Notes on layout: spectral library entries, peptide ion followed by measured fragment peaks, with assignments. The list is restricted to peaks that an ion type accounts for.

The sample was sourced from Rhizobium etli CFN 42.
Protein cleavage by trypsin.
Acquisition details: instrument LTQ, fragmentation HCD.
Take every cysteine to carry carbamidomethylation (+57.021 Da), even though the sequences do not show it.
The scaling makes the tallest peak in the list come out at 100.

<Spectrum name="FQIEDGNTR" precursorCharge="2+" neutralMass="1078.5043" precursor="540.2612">
<mz>120.081 175.120 215.140 243.135 248.140 259.109 276.135 389.219 447.233 457.722 562.260 673.292 691.303 804.388 915.421 932.443</mz>
<intensity>51.3 10.2 4.0 4.7 3.6 14.8 51.5 3.0 19.0 10.4 20.0 3.8 43.3 100.0 15.2 2.8</intensity>
<ann>"immonium F" "y1" "internal IE-CO" "internal IE" "a2" "b2-NH3" "b2" "b3" "y4" "y8-H2O^2" "y5" "b6-NH3" "y6" "y7" "y8-NH3" "y8"</ann>
</Spectrum>
Chance of being right: 99%

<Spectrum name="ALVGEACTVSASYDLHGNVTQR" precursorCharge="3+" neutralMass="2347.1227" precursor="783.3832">
<mz>110.072 157.134 175.120 185.129 258.109 674.358 724.352 773.883 811.417 824.410 904.426 924.502 939.948 1032.972 1202.594 1289.623 1360.660 1447.697</mz>
<intensity>51.6 91.2 62.2 100.0 24.4 68.9 61.5 44.0 60.0 51.2 40.8 33.5 45.4 51.8 29.4 57.3 39.9 63.4</intensity>
<ann>"immonium H" "a2" "y1" "b2" "internal GEA" "y6" "y13^2" "y14^2" "y7" "y15^2" "y16^2" "y8" "y17^2" "y19^2" "y10" "y11" "y12" "y13"</ann>
</Spectrum>
Chance of being right: 99%

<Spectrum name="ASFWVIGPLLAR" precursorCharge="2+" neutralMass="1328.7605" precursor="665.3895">
<mz>120.082 159.093 175.120 246.158 258.161 286.157 288.136 306.146 306.162 334.157 403.178 421.189 433.226 464.232 492.227 520.258 563.301 569.380 573.285 591.296 626.402 704.382 739.487 838.556 1024.636</mz>
<intensity>18.9 20.2 5.1 2.6 6.2 5.4 17.7 3.8 5.3 11.8 2.2 4.0 4.5 11.1 15.2 3.4 6.1 20.3 4.8 10.4 74.1 2.1 100.0 56.4 22.7</intensity>
<ann>"immonium F" "immonium W" "y1" "y2" "internal WV-CO" "internal WV" "b3-H2O" "b3" "internal FW-CO" "internal FW" "internal SFW-H2O" "internal SFW" "internal FWV" "a4" "b4" "internal SFWV" "a5" "y5" "b5-H2O" "b5" "y6" "b6" "y7" "y8" "y9"</ann>
</Spectrum>
Chance of being right: 99%

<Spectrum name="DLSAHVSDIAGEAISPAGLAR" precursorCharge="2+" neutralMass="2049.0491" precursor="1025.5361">
<mz>110.072 175.120 201.124 209.141 237.136 296.137 298.141 316.152 369.179 416.264 439.195 496.254 524.249 584.354 595.323 623.318 671.387 710.350 784.470 825.377 832.446 855.508 911.475 938.463 984.554 1009.500 1016.531 1041.573 1112.611 1195.563 1225.696 1266.602 1340.723 1379.686 1409.744 1427.755 1526.823 1663.885</mz>
<intensity>15.9 8.2 3.9 5.7 7.6 5.0 5.1 4.1 4.6 3.6 4.5 25.8 48.6 14.5 12.1 33.9 20.3 8.6 7.5 21.9 13.6 16.1 4.0 12.3 6.8 10.7 6.6 39.2 48.0 6.0 28.9 7.4 18.9 5.2 3.9 100.0 38.9 7.0</intensity>
<ann>"immonium H" "y1" "a2" "internal HV-CO" "internal HV" "internal SAH" "b3-H2O" "b3" "b4-H2O" "y4" "internal HVSD" "a5" "b5" "y6" "a6" "b6" "y7" "b7" "y8" "b8" "y17^2" "y9" "y19^2" "b9" "y10" "b10" "p-H2O^2" "y11" "y12" "b12" "y13" "b13" "y14" "b14" "y15-H2O" "y15" "y16" "y17"</ann>
</Spectrum>
Chance of being right: 99%